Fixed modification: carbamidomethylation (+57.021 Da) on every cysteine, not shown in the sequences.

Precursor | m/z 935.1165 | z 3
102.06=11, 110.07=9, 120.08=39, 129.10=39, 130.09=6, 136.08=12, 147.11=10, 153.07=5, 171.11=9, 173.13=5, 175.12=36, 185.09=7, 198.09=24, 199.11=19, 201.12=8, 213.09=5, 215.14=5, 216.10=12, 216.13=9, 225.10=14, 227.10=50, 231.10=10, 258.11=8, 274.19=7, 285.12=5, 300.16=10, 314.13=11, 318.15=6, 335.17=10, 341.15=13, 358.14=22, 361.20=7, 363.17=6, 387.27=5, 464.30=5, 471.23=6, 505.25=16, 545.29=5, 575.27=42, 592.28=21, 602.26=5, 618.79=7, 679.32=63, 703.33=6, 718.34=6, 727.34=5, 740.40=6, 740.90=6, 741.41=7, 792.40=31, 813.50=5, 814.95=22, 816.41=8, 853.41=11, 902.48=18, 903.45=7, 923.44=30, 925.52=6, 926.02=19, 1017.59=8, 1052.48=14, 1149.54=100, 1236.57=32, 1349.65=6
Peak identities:
* 175.12 = y1
* 361.20 = y2
* 505.25 = y4
* 592.28 = y5
* 679.32 = y6
* 792.40 = y7
* 923.44 = y8
* 1052.48 = y9
* 1149.54 = y10
* 575.27 = y10++
* 1236.57 = y11
* 618.79 = y11++
* 1349.65 = y12
* 216.10 = b3
* 363.17 = b4
* 727.34 = b14++
* 198.09 = b3-H2O
* 718.34 = b14-H2O++
* 335.17 = a4
* 173.13 = internal SI-CO
* 185.09 = internal SP
* 199.11 = internal PE-CO
* 201.12 = internal SI
* 213.09 = internal ET-H2O
* 216.13 = internal SK
* 227.10 = internal PE
* 231.10 = internal ET
* 258.11 = internal QE
* 314.13 = internal SPE
* 358.14 = internal PEM
* 471.23 = internal PEMI
* 102.06 = imm. E
* 120.08 = imm. F
Ranking:
- GSAFSTSISKQETELSPEMISSGSWR with an M+1 precursor, probability 0.90
PTMs: none | Elemental formula: C119H188N32O44S | Calculated mass: 2801.3178 Da | Intensity explained: 70% | Protein's organism: Homo sapiens | Neutral mass: 2802.328 Da (M+1 peak) | Order taken from the database: G1-A3, S5-E14, G23-S24

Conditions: The sample was taken from Homo sapiens. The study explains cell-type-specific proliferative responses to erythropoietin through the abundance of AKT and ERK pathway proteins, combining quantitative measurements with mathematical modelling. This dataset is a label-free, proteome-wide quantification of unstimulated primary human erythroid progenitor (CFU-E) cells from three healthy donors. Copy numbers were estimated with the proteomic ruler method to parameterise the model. Experimental condition: strain: primary erythroid progenitor (CFU-E) cells; material: whole cell lysate; clinical group: healthy donor; treatment: unstimulated, growth factor deprived; method: label-free LC-MS/MS, Q Exactive. Enzyme: trypsin. Ion dissociation was performed by HCD.